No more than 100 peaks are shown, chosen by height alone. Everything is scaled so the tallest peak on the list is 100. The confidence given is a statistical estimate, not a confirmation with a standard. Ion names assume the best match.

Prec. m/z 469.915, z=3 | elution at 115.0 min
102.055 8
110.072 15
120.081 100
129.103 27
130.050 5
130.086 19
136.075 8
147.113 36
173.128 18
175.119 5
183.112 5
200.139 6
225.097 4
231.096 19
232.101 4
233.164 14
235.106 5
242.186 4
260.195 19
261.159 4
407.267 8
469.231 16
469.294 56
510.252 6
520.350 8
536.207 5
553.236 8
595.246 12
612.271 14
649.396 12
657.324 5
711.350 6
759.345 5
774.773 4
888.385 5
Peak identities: 147.113 y1, 260.195 y2, 407.267 y3, 520.350 y4, 649.396 y5, 612.271 b5, 759.345 b6, 888.385 b7, 129.103 y1-H2O, 130.086 y1-NH3, 242.186 y2-H2O, 595.246 b5-NH3, 233.164 int LF-CO, 261.159 int LF, 102.055 immonium E, 120.081 immonium F
Hits:
* NPREDFELFLK (0.99)
Mods: none | Monoisotopic mass: 1406.7194 Da | Bond coverage: 6 of 10 | Protein match: High molecular weight rhoptry protein 2 (RhopH2, A0A509AKZ5) | Protein positions: 968-978 | Neutral mass: 1406.723 Da | Order not shown by the fragments: N1-D5

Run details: Peptides were produced with trypsin as the protease. The instrument used was Q Exactive Plus.